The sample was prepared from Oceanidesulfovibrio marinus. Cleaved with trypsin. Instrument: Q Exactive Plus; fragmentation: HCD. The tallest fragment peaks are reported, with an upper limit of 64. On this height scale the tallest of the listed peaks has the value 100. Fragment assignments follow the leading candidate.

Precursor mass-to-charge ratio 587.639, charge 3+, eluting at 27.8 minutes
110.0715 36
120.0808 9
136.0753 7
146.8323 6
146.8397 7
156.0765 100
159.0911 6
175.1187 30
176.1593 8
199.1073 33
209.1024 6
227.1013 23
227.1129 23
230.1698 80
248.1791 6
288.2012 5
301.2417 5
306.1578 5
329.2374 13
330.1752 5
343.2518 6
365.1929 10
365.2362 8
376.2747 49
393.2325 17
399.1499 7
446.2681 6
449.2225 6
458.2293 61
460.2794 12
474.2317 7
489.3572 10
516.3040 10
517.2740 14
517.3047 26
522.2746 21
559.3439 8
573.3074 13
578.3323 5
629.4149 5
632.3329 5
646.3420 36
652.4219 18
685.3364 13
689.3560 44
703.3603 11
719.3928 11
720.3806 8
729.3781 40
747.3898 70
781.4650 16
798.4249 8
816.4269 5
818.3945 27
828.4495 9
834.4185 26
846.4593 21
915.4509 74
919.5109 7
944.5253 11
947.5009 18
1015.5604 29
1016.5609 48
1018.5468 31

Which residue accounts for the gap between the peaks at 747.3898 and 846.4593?
Between the peaks lies a gap of 99.0695, matching valine (V), for which the residue mass is 99.0684.

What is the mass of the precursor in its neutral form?
Evaluating 3 × (m/z − 1.00728) gives 1759.895 Da.

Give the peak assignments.
230.1698 = cleaved tag, 915.4509 = y9, 747.3898 = b5, 458.2293 = y9 2+, 689.3560 = y7, 729.3781 = b5-H2O, 646.3420 = b4, 175.1187 = y1, 818.3945 = y8, 517.3047 = b3, 846.4593 = b6, 329.2374 = b1, 460.2794 = b2, 719.3928 = a5, 828.4495 = b6-H2O, 399.1499 = PEGD internal, 446.2681 = y4, 449.2225 = y9-H2O 2+, 301.2417 = a1, 632.3329 = y6

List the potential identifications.
[TMT6plex]-VMGETVPEGDATAVR
Confidence: 0.99